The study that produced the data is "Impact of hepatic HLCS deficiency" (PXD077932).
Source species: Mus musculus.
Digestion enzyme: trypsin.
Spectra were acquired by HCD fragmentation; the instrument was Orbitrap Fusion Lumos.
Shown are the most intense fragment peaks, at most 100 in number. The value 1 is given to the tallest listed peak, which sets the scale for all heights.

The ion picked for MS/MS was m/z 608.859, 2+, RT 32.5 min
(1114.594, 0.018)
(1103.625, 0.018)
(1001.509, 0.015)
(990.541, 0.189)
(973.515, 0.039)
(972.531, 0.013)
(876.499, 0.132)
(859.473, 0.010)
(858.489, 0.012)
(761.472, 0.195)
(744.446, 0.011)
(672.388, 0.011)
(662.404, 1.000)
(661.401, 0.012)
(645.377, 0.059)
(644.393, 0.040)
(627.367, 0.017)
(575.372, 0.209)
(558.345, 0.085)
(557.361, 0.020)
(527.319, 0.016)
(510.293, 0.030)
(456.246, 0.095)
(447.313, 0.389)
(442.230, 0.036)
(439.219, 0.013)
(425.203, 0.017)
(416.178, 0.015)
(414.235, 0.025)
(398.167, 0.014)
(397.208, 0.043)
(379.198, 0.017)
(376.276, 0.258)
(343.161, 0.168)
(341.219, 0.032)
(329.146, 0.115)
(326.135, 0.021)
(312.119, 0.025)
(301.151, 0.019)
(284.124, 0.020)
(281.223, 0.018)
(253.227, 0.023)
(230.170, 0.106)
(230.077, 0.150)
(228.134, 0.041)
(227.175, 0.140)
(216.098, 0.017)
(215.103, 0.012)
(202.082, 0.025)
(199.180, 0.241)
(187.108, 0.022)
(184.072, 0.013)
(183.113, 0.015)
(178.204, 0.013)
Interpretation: ILNDVSQAK[+229.1629]
Chance of being right: 99%
Not ruled out: n/a
PTMs: a TMT 6/10/11-plex tag on K9; Source protein: Peroxisomal carnitine O-octanoyltransferase (Crot, Q9DC50); Position in protein: 376-384; Neutral mass: 1215.703 Da
Interpreted peaks:
- y4, 662.404
- y2, 447.313
- y1, 376.276
- a2, 199.180
- y3, 575.372
- y5, 761.472
- y7, 990.541
- int. LND, 343.161
- int. ND, 230.077
- b2, 227.175
- y6, 876.499
- int. NDV, 329.146
- intact tag, 230.170
- b4, 456.246
- y3-NH3, 558.345
- y4-NH3, 645.377
- int. LN, 228.134
- y4-H2O, 644.393
- y7-NH3, 973.515
- int. LNDV, 442.230
- b3, 341.219
- int. ND-CO, 202.082
- int. VS, 187.108
- y3-H2O, 557.361
- y8, 1103.625
- int. SQ, 216.098
- int. NDVS, 416.178
- y7-H2O, 972.531
- b4-NH3, 439.219
- y6-H2O, 858.489
- int. DV, 215.103
- y5-NH3, 744.446
- y6-NH3, 859.473